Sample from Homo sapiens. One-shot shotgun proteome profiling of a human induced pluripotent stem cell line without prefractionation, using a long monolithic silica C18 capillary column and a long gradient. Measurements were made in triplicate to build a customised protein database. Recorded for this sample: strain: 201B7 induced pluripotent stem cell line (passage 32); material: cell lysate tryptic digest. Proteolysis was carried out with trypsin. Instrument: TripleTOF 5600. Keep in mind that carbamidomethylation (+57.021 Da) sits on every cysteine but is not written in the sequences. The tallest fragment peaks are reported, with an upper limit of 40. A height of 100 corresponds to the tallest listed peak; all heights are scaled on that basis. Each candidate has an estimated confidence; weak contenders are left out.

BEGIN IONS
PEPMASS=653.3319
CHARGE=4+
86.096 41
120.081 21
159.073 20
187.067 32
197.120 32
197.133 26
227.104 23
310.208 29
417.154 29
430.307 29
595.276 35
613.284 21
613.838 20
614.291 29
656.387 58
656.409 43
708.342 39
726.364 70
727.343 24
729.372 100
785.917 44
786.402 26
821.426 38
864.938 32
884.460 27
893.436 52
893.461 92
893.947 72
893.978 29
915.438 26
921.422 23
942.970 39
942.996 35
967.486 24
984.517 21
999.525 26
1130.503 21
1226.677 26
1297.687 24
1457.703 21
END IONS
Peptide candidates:
- GEETPVIVGSALCALEGRDPELGLK	0.99
Chemical formula: C112H188N30O39S
Monoisotopic mass: 2609.3371 Da
Intensity explained: 54%
Backbone bonds with an ion: 12 of 24
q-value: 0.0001
Protein match: Elongation factor Tu, mitochondrial (TUFM, P49411)
Position in protein: 213-237
Protein's organism: Homo sapiens
Residues the ladder does not order: G1-T4, P5-V6, L15-D19, P20-E21, L22-K25
Annotation: y4 at 430.307; y6 at 656.387; y11 at 1226.677; y11^2 at 613.838; y12 at 1297.687; y13^2 at 729.372; y14^2 at 785.917; y15^2 at 821.426; y16^2 at 864.938; y17^2 at 893.461; y18^2 at 942.996; y19^2 at 999.525; b4 at 417.154; b6 at 613.284; b7 at 726.364; y17-H2O^2 at 884.460; b6-H2O at 595.276; int. PE at 227.104; immonium L/I at 86.096